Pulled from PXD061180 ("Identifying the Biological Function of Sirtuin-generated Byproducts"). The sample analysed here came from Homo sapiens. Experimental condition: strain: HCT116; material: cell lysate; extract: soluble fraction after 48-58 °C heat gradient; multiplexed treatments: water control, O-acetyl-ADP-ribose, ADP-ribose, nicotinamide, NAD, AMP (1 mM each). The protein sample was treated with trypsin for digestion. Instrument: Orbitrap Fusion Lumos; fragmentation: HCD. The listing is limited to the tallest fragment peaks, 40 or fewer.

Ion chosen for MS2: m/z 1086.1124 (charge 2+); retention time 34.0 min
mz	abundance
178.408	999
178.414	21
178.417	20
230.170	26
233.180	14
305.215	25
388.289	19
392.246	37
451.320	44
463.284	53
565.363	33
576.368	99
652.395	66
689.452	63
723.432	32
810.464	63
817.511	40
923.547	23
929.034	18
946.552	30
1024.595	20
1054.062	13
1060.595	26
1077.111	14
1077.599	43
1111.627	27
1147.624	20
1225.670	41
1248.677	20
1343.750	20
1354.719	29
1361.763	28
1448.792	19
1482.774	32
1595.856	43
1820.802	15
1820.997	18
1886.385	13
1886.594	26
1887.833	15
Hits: {"[+304.2071]-SAILQENSTLSASNK[+304.2071]": "firm, 99%"}
Mods: a TMTpro tag on the N-terminus and a TMTpro tag on K15 | Monoisotopic mass: 2170.2091 Da | Intensity explained: 45% | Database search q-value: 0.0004 | Residues the ladder does not order: none
Fragment ions: [(451.320, "y1"), (565.363, "y2"), (652.395, "y3"), (723.432, "y4"), (810.464, "y5"), (923.547, "y6"), (1024.595, "y7"), (1111.627, "y8"), (1225.670, "y9"), (1354.719, "y10"), (1482.774, "y11"), (1595.856, "y12"), (392.246, "b1"), (463.284, "b2"), (576.368, "b3"), (689.452, "b4"), (817.511, "b5"), (946.552, "b6"), (1060.595, "b7"), (1147.624, "b8"), (1248.677, "b9"), (1361.763, "b10"), (1448.792, "b11"), (1343.750, "b10-H2O"), (1077.111, "precursor-H2O++"), (1077.599, "precursor-NH3++"), (305.215, "whole tag")]